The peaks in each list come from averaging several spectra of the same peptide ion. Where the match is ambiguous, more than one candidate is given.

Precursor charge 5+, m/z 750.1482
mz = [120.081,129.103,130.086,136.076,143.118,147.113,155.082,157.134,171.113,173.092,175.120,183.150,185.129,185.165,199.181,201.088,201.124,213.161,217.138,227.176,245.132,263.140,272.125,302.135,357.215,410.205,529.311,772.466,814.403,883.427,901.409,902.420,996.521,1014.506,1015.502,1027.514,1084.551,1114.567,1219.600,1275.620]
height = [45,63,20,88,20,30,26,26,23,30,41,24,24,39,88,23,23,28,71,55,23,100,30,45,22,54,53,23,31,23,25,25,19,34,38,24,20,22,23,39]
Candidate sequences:
1. MIMTGDAQAC(cam)LVGGVEHMGHVPM(ox)SHGVDFHPGLSR (0.25)
2. MIMTGDAQAC(cam)LVGGVEHM(ox)GHVPMSHGVDFHPGLSR (0.20)
3. MIM(ox)TGDAQAC(cam)LVGGVEHMGHVPMSHGVDFHPGLSR (0.15)
4. something unlisted (0.40)
The fragments leave the site open.
Fragment matches, taking the likeliest candidate: 120.081 -> Imm-F, 175.120 -> y1, 217.138 -> a2, 245.132 -> b2, 272.125 -> internal GVD, 529.311 -> y5, 1084.551 -> y10

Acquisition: The sample was obtained from Escherichia coli. Fragmented using HCD.